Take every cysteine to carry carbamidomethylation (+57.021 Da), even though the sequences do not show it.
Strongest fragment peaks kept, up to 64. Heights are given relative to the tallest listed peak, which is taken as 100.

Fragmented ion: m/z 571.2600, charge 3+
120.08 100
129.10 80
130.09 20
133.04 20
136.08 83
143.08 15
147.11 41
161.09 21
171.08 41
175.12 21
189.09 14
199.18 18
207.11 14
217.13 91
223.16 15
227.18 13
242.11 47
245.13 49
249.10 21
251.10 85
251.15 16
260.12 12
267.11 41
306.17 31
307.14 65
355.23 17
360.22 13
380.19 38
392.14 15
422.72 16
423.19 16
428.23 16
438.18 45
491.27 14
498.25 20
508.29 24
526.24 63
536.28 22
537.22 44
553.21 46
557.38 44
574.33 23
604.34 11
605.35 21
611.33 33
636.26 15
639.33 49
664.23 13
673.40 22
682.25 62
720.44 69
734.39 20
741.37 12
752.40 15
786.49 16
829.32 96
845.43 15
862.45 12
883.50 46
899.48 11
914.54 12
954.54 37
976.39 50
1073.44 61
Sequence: MKEHIPFFEDMCK, very strong, 99%
Modifications: only the fixed ones
Formula: C76H114N18O21S3
Error: +0.8 ppm
Share of listed intensity explained: 46%
Species: Homo sapiens
Residues whose order the peaks leave open: M1-H4
Fragment matches:
120.08,imm F
129.10,y1-H2O
130.09,y1-NH3
133.04,imm C(cam)
147.11,y1
307.14,y2
380.19,int. EHI
392.14,int. FED
438.18,y3
498.25,a4
508.29,int. KEHI
526.24,b4
537.22,y8++
553.21,y4
611.33,a5
636.26,int. PFFED
639.33,b5
682.25,y5
829.32,y6
976.39,y7
1073.44,y8

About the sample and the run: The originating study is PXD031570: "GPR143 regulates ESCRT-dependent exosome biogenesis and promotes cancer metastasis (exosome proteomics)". The sample originates from Homo sapiens. Sample details: strain: MCF7; material: exosomes. For these measurements the instrument was Q Exactive.